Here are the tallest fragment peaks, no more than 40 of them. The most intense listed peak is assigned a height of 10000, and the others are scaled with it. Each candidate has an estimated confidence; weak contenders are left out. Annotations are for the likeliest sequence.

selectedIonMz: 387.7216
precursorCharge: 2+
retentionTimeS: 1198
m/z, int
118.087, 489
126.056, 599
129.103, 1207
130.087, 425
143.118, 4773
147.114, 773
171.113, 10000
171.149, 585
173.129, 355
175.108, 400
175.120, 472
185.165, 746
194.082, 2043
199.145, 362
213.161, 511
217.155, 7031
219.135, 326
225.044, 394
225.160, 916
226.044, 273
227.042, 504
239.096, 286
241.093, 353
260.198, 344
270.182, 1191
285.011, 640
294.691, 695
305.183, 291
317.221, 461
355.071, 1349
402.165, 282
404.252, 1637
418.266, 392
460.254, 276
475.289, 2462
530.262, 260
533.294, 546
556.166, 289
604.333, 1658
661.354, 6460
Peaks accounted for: 129.103 = y(1)-H2O, 130.087 = y(1)-NH3, 143.118 = a(2), 147.114 = y(1), 171.113 = b(2), 260.198 = y(2), 317.221 = y(3), 404.252 = y(4), 533.294 = y(5), 604.333 = y(6), 661.354 = y(7)
Match: LGAESGLK
Conf.: 99%
Modifications: none | Elemental formula: C33H59N9O12 | Matched intensity: 53% | Organism: Marchantia polymorpha | Precursor neutral mass: 773.429 Da | Order not shown by the fragments: none

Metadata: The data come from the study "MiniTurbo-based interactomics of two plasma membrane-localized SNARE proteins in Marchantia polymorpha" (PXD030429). Species of origin: Marchantia polymorpha. The peptides come from proteins digested with trypsin. Acquisition details: instrument Q Exactive, fragmentation HCD.